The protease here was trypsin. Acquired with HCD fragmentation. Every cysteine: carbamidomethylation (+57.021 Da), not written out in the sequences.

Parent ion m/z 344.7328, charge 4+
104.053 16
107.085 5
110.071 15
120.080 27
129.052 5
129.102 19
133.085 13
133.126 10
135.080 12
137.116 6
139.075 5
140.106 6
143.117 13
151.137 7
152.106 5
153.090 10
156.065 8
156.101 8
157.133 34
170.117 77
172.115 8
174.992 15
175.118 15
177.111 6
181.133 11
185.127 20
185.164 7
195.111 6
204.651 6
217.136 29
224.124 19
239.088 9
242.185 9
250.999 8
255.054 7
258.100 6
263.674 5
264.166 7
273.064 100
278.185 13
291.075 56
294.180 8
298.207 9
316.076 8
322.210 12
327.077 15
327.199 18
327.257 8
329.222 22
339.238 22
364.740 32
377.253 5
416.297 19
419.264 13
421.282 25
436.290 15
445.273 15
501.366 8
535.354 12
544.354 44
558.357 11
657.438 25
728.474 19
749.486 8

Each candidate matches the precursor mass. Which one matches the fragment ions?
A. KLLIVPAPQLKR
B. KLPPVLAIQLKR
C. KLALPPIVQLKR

Option B, KLPPVLAIQLKR.

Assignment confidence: almost certain
Peak assignments:
y1: 175.118
b2: 242.185
y4-17^2: 264.166
internal PPV: 294.180
b3-17: 322.210
y5^2: 329.222
b3: 339.238
y6^2: 364.740
y3: 416.297
b4-17: 419.264
y7^2: 421.282
b4: 436.290
b5: 535.354
y4: 544.354
y5: 657.438
y6: 728.474